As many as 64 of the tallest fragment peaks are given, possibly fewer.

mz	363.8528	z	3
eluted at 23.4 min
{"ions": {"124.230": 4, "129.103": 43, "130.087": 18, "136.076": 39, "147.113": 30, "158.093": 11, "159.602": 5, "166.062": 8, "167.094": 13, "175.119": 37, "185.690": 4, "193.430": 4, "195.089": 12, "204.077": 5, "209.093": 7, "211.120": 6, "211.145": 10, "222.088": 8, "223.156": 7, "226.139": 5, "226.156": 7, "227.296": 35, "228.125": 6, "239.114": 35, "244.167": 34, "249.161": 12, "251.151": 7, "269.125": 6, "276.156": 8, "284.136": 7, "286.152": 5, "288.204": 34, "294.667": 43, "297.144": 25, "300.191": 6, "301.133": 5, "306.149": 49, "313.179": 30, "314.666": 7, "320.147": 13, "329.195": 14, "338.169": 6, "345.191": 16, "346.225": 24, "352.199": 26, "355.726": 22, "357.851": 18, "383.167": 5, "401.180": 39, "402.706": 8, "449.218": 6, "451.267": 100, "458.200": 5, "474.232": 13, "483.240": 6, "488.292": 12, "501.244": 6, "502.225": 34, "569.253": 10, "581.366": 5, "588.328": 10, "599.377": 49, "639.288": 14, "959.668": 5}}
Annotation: [(136.08, "Y immonium"), (158.09, "y1-17"), (175.12, "y1"), (211.12, "internal-TH-28"), (226.14, "y3^2"), (239.11, "internal-TH"), (269.13, "b2-17"), (286.15, "b2"), (288.20, "y2"), (294.67, "y4^2"), (301.13, "internal-HY"), (320.15, "b5^2"), (345.19, "y5^2"), (357.85, "precursor-18^3"), (383.17, "b3-18"), (401.18, "b3"), (402.71, "y6^2"), (449.22, "b7-18^2"), (451.27, "y3"), (474.23, "a4"), (502.23, "b4"), (588.33, "y4"), (639.29, "b5")]
Hits: {"ERDTHYLR": 0.99}
Modifications: none
Molecular formula: C46H72N16O15
Precursor mass error: +0.2 ppm
Intensity explained: 45%
Bond coverage: 6 of 7
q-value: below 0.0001
Observed mass: 1088.537 Da
Order taken from the database: E1-R2

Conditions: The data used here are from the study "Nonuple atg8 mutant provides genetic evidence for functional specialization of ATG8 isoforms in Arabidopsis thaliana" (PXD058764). Material from Arabidopsis thaliana was analysed. Recorded for this sample: strain: Col-0; material: seedlings, 7-day-old; extract: streptavidin pull-down of biotinylated proteins, on-bead trypsin digest. The proteins were cleaved with trypsin. Mass spectrometer Orbitrap Exploris 480, fragmentation HCD.